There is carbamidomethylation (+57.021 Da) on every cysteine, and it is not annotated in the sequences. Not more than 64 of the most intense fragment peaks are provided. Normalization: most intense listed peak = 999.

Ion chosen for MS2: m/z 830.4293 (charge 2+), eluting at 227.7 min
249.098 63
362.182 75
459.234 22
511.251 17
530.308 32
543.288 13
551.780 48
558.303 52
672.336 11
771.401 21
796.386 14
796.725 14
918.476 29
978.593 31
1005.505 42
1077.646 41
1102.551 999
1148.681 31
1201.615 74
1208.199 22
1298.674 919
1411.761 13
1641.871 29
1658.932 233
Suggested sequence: (pyro)-QHLPVPSFVESSPPR (prob. 99%)
Chemical formula: C76H114N20O22
Monoisotopic mass: 1658.8417 Da
Explained intensity: 85%
Protein: DUF1421 domain-containing protein (LOC112288493, A0A2K1JW21)
Organism: Physcomitrium patens
Order not shown by the fragments: Q1-H2, S11-R15
Fragment matches: 543.29 y5, 672.34 y6 +E, 771.40 y7 +V, 918.48 y8 +F, 1005.51 y9 +S, 1102.55 y10 +P, 551.78 y10 2+, 1201.62 y11 +V, 1298.67 y12 +P, 1411.76 y13 +L, 249.10 b2 +(pyro)-QH, 362.18 b3 +L, 459.23 b4 +P, 558.30 b5 +V, 530.31 a5

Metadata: Source organism: Physcomitrium patens. The proteins had been digested by trypsin. Instrument for these spectra: LTQ Orbitrap Velos.